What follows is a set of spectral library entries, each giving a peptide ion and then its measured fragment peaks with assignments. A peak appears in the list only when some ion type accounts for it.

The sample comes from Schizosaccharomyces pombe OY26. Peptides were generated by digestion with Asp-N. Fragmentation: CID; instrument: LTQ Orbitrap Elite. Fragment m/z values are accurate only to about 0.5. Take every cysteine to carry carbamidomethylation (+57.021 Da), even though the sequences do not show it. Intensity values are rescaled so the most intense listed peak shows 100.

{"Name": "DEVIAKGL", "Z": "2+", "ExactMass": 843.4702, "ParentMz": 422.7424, "mz": [189.09, 217.08, 245.05, 300.71, 316.17, 317.19, 326.19, 344.15, 370.23, 388.31, 389.23, 457.24, 501.39, 502.40, 528.24, 600.46, 601.43, 656.39, 713.40], "intensity": [6, 20, 64, 5, 5, 8, 4, 44, 3, 42, 4, 14, 100, 13, 7, 78, 8, 6, 3], "label": ["y2", "a2", "b2", "y6 2+", "a3", "y3", "b3-H2O", "b3", "y4-H2O", "y4", "y4 isotope", "b4", "y5", "y5 isotope", "b5", "y6", "y6 isotope", "b6", "b7"]}
Conf.: very high

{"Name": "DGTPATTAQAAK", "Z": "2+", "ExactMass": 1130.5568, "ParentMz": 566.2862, "mz": [172.98, 246.18, 255.97, 274.03, 420.75, 424.11, 429.72, 471.16, 480.03, 508.52, 589.30, 690.34, 691.42, 761.35, 858.37, 859.42], "intensity": [6, 3, 2, 7, 15, 2, 100, 57, 11, 17, 4, 17, 3, 10, 33, 8], "label": ["b2", "a3", "b3-H2O", "b3", "y9-H2O 2+", "b5-H2O", "y9 2+", "y5-NH3 or y10-H2O 2+", "y10 2+", "y11 2+", "y6", "y7", "y7 isotope", "y8", "y9", "y9 isotope"]}
Conf.: very high